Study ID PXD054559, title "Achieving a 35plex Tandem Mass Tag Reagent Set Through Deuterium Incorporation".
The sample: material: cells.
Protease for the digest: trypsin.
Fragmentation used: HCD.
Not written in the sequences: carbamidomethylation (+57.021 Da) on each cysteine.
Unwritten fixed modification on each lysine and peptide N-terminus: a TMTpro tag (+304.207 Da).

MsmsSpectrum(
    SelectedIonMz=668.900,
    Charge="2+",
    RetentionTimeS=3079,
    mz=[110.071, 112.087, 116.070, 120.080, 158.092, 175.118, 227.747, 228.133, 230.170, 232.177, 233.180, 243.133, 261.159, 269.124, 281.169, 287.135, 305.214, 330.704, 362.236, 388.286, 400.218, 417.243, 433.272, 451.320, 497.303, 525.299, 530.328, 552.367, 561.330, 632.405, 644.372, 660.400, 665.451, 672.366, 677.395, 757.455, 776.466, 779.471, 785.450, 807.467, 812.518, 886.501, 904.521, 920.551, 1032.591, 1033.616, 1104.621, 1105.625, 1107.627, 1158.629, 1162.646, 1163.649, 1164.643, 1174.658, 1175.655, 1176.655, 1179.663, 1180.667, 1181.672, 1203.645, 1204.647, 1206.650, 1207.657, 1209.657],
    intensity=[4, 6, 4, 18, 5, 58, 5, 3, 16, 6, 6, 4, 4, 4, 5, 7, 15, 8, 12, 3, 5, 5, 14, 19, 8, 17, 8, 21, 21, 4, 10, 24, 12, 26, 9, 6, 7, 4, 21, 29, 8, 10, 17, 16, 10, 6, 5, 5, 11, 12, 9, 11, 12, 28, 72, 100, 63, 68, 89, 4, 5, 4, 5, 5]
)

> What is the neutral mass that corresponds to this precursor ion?
1335.785 Da. Working: subtract the proton mass 1.00728 from the m/z, then multiply by 2.

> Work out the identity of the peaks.
175.118 = y1 +R, 417.243 = y3 +LE, 530.328 = y4 +L, 677.395 = y5 +F, 776.466 = y6 +V, 904.521 = y7 +Q, 433.272 = b1 +Q, 561.330 = b2 +Q, 660.400 = b3 +V, 807.467 = b4 +F, 920.551 = b5 +L, 158.092 = y1-17, 287.135 = y2-17, 400.218 = y3-17, 632.405 = a3, 779.471 = a4, 112.087 = immonium R-17, 120.080 = immonium F, 305.214 = tag ion

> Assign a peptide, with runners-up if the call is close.
  QQVFLLER	firm, 99%

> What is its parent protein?
Mitochondrial genome maintenance exonuclease 1 (MGME1, Q9BQP7), residues 144 to 151.

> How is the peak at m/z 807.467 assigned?
The ion observed at m/z 807.467 is b4. It represents the first 4 residues (QQVF), charge 1+.

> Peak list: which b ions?
b1, b2, b3, b4 and b5.

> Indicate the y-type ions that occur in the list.
y1, y3, y4, y5, y6 and y7.